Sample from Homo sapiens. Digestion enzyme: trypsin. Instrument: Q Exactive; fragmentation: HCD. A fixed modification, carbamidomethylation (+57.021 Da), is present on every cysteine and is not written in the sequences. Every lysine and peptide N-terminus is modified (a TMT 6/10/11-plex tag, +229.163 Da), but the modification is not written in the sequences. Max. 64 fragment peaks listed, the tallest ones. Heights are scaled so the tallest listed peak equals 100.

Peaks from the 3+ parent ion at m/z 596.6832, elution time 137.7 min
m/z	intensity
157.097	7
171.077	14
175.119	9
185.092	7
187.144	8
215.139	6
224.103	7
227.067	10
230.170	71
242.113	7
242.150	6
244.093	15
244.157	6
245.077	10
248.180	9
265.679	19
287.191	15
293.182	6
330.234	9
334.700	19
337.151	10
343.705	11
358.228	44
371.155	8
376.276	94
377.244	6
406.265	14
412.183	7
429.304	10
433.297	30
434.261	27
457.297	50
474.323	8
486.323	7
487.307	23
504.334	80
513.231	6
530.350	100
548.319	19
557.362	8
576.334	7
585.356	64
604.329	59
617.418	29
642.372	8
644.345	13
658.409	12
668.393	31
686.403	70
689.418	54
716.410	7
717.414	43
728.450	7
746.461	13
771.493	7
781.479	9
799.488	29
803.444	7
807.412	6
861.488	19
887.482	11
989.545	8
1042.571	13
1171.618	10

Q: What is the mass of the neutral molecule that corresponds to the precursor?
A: Neutral mass: 1787.028 Da; formula: (m/z − 1.00728) × 3.

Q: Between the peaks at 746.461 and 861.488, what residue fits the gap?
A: Spacing 115.027 -> aspartate (D), residue mass 115.027.

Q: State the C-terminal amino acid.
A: The residue is lysine (K).

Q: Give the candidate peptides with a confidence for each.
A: QVQTLQDELQK (0.99)

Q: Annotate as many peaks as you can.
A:
376.276  y1
504.334  y2
617.418  y3
746.461  y4
861.488  y5
989.545  y6
358.228  b1
457.297  b2
585.356  b3
686.403  b4
799.488  b5
1042.571  b7
1171.618  b8
486.323  y2-H2O
487.307  y2-NH3
244.157  y2-NH3 2+
728.450  y4-H2O
668.393  b4-H2O
781.479  b5-H2O
330.234  a1
429.304  a2
557.362  a3
658.409  a4
771.493  a5
187.144  int(TL-CO)
215.139  int(TL)
227.067  int(DE-H2O)
242.150  int(LQ)
244.093  int(QD)
245.077  int(DE)
230.170  tag ion

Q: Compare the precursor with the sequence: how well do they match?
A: The m/z calculates to 596.6804, so the error is +4.6 ppm.